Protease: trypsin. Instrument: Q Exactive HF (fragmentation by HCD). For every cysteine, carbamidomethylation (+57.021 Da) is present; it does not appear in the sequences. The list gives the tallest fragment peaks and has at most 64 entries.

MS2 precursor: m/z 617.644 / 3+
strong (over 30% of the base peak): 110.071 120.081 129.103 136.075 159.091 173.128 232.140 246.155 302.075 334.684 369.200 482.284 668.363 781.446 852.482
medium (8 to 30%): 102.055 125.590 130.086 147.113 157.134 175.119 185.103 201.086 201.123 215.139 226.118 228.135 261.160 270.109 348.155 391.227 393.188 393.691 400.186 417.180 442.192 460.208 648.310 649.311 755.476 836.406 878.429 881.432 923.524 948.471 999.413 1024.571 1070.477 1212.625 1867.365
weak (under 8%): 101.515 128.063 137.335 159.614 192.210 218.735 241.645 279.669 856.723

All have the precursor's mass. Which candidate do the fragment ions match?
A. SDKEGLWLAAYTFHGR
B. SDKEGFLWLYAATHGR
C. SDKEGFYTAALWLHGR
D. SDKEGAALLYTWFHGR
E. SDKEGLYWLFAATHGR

The answer is SDKEGFYTAALWLHGR, option C. b and y ions matched in the spectrum: 5 for A, 5 for B, 15 for C, 5 for D and 5 for E.

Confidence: 0.99
Matched peaks: y1 (175.119), y2 (232.140), y3 (369.200), y3++ (185.103), y4 (482.284), y4++ (241.645), y5 (668.363), y5++ (334.684), y6 (781.446), y6++ (391.227), y7 (852.482), y8 (923.524), y9 (1024.571), b4 (460.208), b10 (1070.477), b4-H2O (442.192), imm E (102.055), imm H (110.071), imm F (120.081), imm Y (136.075), imm W (159.091)